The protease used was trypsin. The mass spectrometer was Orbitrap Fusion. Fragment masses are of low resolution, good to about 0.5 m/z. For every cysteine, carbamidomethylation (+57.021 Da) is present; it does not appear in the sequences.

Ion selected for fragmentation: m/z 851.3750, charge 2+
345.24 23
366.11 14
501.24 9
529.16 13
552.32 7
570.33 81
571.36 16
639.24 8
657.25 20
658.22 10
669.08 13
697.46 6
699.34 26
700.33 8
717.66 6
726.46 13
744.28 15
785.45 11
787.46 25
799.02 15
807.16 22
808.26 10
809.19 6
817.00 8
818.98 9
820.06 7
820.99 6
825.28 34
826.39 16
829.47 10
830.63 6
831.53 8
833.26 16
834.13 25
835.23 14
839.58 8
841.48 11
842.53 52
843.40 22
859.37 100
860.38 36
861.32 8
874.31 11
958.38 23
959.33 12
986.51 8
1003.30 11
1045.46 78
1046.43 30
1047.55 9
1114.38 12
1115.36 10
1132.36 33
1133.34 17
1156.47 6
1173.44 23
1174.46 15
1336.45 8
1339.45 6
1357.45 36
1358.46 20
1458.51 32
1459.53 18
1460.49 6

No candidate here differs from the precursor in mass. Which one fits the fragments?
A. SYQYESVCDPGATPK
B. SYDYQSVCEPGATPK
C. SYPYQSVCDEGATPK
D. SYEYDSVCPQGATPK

Choose B, SYDYQSVCEPGATPK.

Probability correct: 0.99
Assignments: y3+ = 345.24, y6+ = 570.33, y7+ = 699.34, y8+ = 859.37, y9+ = 958.38, y10+ = 1045.46, y11+ = 1173.44, y12+ = 1336.45, y12++ = 669.08, y13++ = 726.46, b3+ = 366.11, b4+ = 529.16, b5+ = 657.25, b6+ = 744.28, b8+ = 1003.30, b9+ = 1132.36, b12+ = 1357.45, b13+ = 1458.51, y6-H2O+ = 552.32, y11-NH3+ = 1156.47, y14-H2O++ = 799.02, b5-H2O+ = 639.24, b7-H2O+ = 825.28, b9-H2O+ = 1114.38, b12-H2O+ = 1339.45, a4+ = 501.24, precursor-H2O++ = 842.53, y6+ isotope = 571.36, b5+ isotope = 658.22, y7+ isotope = 700.33, b7-H2O+ isotope = 826.39, y8+ isotope = 860.38, y9+ isotope = 959.33, y10+ isotope = 1046.43, b9+ isotope = 1133.34, y11+ isotope = 1174.46, b12+ isotope = 1358.46, b13+ isotope = 1459.53